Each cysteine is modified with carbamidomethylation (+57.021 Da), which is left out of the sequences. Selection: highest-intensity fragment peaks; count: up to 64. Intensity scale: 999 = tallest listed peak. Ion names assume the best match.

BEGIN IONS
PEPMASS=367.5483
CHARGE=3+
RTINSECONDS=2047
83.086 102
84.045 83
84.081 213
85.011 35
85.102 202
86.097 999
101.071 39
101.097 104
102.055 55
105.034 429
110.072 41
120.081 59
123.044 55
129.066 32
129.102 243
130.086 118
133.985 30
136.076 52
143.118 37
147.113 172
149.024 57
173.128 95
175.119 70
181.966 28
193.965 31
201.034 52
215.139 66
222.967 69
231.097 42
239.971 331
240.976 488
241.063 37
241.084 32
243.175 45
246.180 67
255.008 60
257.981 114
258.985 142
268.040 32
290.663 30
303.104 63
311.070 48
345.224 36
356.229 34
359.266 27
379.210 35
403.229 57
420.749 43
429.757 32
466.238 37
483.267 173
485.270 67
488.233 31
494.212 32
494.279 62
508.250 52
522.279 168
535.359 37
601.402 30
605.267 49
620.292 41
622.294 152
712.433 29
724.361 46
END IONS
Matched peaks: [(84.045, "immonium E-H2O"), (84.081, "immonium K-NH3"), (86.097, "immonium L/I"), (101.071, "immonium Q"), (102.055, "immonium E"), (129.102, "y1-H2O"), (130.086, "y1-NH3"), (147.113, "y1"), (215.139, "a2"), (246.180, "y2"), (356.229, "int NKI"), (359.266, "y3"), (420.749, "y7-H2O^2"), (429.757, "y7^2"), (485.270, "y8-H2O^2"), (494.279, "y8^2"), (601.402, "y5"), (712.433, "y6-NH3"), (724.361, "b6-H2O")]
Rank 1: IEEQNKIVK, very high, 99%
Formula: C48H85N13O16 | Precursor mass error: -0.6 ppm | Explained intensity: 38% | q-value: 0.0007 | From protein: Adaptor protein complex AP-3 small chain sigma3 (or, Q9W1E8) | Residues whose order the peaks leave open: E3-Q4, N5-K6

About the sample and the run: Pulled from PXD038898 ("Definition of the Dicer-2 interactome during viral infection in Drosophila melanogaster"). Sample from Drosophila melanogaster. Sample details: material: whole adult flies; extract: anti-GFP immunoprecipitate. Cleaved with trypsin. Spectra from Q Exactive.